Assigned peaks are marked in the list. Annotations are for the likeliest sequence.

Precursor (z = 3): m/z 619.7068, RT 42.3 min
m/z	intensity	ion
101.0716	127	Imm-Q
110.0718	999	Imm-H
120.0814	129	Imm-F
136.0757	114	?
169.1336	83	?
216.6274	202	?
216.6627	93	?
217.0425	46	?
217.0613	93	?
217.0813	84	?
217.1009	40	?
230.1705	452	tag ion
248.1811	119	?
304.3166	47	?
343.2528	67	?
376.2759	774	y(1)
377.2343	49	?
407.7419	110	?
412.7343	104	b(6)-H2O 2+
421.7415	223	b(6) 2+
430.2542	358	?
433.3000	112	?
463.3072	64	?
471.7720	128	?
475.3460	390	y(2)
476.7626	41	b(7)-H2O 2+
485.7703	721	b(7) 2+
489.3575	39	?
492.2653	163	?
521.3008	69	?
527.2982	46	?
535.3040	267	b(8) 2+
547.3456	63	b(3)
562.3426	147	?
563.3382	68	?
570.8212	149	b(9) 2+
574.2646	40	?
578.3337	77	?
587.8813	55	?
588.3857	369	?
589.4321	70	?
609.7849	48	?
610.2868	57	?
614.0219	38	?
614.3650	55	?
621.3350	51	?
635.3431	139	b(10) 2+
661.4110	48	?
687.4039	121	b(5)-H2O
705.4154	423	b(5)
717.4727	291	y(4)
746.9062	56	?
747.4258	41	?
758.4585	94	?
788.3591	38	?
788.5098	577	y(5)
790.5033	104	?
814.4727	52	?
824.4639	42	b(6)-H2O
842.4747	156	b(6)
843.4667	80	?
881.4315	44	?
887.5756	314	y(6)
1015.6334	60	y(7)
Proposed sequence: [TMT6plex]-FVAASHQVAELVK[TMT6plex], probability 99%
Modified residues: a TMT 6/10/11-plex tag on the N-terminus and a TMT 6/10/11-plex tag on K13; Precursor mass error: +3.2 ppm; Share of listed intensity explained: 64%; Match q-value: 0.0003; From protein: RNA helicase (Dhx57, A0A0G2JZH9); Observed mass: 1856.099 Da; Stretches of unproven order: F1-A3, A4-S5
Apparently also in the isolation window: [TMT6plex]-FDPYEHEALFHTPVEGK[TMT6plex], charge 4, m/z 619.33; its peaks: y(2) 433.3000, b(2) 492.2653, y(3) 562.3426, y(4) 661.4110, y(5) 758.4585, b(5) 881.4315

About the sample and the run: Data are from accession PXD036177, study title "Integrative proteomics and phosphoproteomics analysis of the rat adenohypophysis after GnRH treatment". The material is from Rattus norvegicus. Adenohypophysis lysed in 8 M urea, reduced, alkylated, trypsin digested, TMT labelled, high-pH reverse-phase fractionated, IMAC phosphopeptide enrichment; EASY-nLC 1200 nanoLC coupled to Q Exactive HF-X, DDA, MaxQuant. Recorded for this sample: material: adenohypophysis; multiplexed conditions: negative control and GnRH (gonadorelin) treated. The protease used was trypsin. The spectra were recorded with HCD fragmentation.